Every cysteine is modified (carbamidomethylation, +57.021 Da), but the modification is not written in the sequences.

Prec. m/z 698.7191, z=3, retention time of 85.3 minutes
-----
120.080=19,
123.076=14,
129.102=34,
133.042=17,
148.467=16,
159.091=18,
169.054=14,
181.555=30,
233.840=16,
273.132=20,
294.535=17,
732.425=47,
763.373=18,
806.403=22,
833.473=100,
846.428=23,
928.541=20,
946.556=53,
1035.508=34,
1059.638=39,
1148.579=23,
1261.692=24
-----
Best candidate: FKGSTGDLTQLLTSIQSAVK (0.90)
PTMs: none; Precursor mass error: -0.7 ppm; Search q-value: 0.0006; Observed mass: 2093.135 Da; Order not fixed by the main ion series: F1-L8, T9-Q10, S14-K20
Peak identities:
-----
120.080=19 "immonium F",
123.076=14 "none",
129.102=34 "y1-H2O",
133.042=17 "none",
148.467=16 "none",
159.091=18 "none",
169.054=14 "none",
181.555=30 "none",
233.840=16 "none",
273.132=20 "none",
294.535=17 "none",
732.425=47 "y7",
763.373=18 "none",
806.403=22 "b8",
833.473=100 "y8",
846.428=23 "none",
928.541=20 "y9-H2O",
946.556=53 "y9",
1035.508=34 "b10",
1059.638=39 "y10",
1148.579=23 "none",
1261.692=24 "none"
-----

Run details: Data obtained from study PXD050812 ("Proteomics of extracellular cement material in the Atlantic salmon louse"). Species sampled: Lepeophtheirus salmonis. The study characterises major vault protein paralogues in the salmon louse and their expression across tissues. A single gel band at about 100 kDa from cement of adult female lice was analysed by proteomics to identify the protein. Protease for the digest: trypsin. Setup: Orbitrap Eclipse, HCD.